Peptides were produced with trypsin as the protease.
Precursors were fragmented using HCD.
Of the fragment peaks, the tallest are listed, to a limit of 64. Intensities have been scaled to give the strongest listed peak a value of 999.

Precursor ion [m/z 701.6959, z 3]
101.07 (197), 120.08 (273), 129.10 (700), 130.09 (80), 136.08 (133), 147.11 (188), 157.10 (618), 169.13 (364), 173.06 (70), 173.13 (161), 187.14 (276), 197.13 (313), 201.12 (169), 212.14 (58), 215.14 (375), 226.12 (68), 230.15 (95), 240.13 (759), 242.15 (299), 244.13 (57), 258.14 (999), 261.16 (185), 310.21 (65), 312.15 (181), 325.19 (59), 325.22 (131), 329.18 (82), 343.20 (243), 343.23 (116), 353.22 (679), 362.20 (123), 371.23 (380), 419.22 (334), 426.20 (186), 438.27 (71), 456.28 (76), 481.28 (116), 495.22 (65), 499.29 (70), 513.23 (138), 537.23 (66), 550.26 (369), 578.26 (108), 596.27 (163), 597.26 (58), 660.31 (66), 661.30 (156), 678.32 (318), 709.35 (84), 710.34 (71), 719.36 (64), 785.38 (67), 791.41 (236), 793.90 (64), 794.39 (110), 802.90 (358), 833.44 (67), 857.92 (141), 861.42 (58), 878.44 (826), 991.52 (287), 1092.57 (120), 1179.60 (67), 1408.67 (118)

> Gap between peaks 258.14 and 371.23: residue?
The residue matching the gap of 113.09 is leucine or isoleucine (L/I), residue mass 113.08.

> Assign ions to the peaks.
147.11,y1 +K
261.16,y2 +N
362.20,y3 +T
419.22,y4 +G
550.26,y5 +M
678.32,y6 +Q
791.41,y7 +L
878.44,y8 +S
991.52,y9 +I
1092.57,y10 +T
1179.60,y11 +S
1408.67,y13 +DN
802.90,y15 2+ +PV
157.10,b1 +[+43.0058]-L
258.14,b2 +T
371.23,b3 +L
499.29,b4 +Q
130.09,y1-NH3
244.13,y2-NH3
660.31,y6-H2O
661.30,y6-NH3
861.42,y8-NH3
793.90,y15-H2O 2+
794.39,y15-NH3 2+
857.92,y16-H2O 2+
240.13,b2-H2O
353.22,b3-H2O
481.28,b4-H2O
129.10,a1
230.15,a2
343.23,a3
169.13,PV-CO internal
173.13,IS-CO internal
187.14,TL-CO internal
197.13,PV internal
201.12,IS internal
215.14,TL internal
226.12,QP internal
242.15,LQ internal
312.15,PVD internal
325.19,QPV internal
329.18,SLQ internal
343.20,TLQ internal
426.20,PVDN internal
438.27,LQPV internal
513.23,PVDNS internal
101.07,immonium Q

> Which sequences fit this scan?
1. [+43.0058]-LTLQPVDNSTISLQMGTNK 0.99

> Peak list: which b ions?
b1, b2, b3 and b4.